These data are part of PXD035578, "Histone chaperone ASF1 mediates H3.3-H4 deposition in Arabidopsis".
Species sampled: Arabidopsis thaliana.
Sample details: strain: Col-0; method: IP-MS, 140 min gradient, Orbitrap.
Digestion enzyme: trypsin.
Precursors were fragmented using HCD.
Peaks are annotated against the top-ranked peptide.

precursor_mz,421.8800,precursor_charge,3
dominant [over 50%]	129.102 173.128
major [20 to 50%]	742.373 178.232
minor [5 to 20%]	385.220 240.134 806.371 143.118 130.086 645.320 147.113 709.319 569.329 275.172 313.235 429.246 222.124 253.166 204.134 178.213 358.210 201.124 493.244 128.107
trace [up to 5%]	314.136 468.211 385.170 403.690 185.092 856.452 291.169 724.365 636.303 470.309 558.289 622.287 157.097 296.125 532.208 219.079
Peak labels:
y1 147.11
y2 204.13
y3 275.17
y5 493.24
y6 622.29
y7 709.32
y8 806.37
y8^2 403.69
b2 201.12
y1-18 129.10
y1-17 130.09
y4-64 358.21
y5-64 429.25
y6-64 558.29
y7-64 645.32
y8-64 742.37
a2 173.13
int. PSE-18 296.13
int. PSE 314.14
int. PSEA 385.17
int. PSEAM[Oxidation] 532.21
Best match: SLEKPSEAM[Oxidation]AGK
Probability: 99%
Lower-ranked matches: none close
Molecular formula: C52H90N14O20S
Monoisotopic mass: 1262.6177 Da
Matched intensity: 68%
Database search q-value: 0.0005
Precursor neutral mass: 1262.618 Da
Termini: one end was not made by the enzyme